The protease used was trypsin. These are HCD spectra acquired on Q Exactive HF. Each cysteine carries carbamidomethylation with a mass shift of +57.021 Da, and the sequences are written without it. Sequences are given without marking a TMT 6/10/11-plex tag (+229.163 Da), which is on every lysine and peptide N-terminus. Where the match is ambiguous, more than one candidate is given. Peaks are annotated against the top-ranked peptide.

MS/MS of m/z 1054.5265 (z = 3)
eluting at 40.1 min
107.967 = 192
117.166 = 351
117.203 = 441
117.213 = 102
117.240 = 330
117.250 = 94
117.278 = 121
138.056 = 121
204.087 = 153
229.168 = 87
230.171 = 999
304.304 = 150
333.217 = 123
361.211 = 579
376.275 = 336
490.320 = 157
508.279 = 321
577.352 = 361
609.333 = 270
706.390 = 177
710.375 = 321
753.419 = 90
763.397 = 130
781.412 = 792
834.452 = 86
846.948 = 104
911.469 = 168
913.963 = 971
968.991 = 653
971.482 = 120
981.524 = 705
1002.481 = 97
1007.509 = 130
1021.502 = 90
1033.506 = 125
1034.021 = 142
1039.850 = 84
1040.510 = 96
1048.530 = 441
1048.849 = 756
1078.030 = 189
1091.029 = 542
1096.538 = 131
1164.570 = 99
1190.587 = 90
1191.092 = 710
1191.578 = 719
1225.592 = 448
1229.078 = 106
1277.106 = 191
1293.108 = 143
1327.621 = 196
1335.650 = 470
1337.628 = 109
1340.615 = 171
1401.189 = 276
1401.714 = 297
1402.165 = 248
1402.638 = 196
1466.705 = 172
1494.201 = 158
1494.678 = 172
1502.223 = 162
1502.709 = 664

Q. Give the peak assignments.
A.
230.171,intact tag
333.217,a1
361.211,b1
376.275,y1
490.320,y2
508.279,b2
577.352,y3
609.333,b3
706.390,y4
710.375,b4
753.419,a5
763.397,b5-H2O
781.412,b5
834.452,y5
846.948,b11²⁺
911.469,b12²⁺
913.963,y11²⁺
968.991,b13²⁺
971.482,y12²⁺
981.524,y6
1007.509,b7
1033.506,b14²⁺
1048.530,parent-H2O³⁺
1048.849,parent-NH3³⁺
1078.030,y14²⁺
1091.029,b15²⁺
1096.538,y7
1164.570,b16²⁺
1191.092,y16²⁺
1225.592,y8
1277.106,y18²⁺
1293.108,b18²⁺
1335.650,b10
1340.615,y9
1401.189,y20²⁺

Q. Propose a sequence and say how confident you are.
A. MFTTAPENVDKEDEDFQESNK
Reliability: 99%

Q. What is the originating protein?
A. Ceruloplasmin (Cp, P13635), residues 593 to 613.

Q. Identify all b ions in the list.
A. b1, b2, b3, b4, b5, b7, b10, b11, b12, b13, b14, b15, b16 and b18.